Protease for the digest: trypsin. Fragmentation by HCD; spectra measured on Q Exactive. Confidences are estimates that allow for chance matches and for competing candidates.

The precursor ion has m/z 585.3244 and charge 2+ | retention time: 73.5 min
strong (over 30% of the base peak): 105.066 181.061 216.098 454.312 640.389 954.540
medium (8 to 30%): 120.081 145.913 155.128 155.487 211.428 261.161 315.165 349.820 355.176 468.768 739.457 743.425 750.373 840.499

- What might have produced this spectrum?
  SQNTVWSVIK(+8)
Confidence in the match: 0.99

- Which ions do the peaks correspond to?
  155.13,y1
454.31,y4
640.39,y5
739.46,y6
840.50,y7
954.54,y8
216.10,b2
468.77,y8-H2O^2
315.17,NTV internal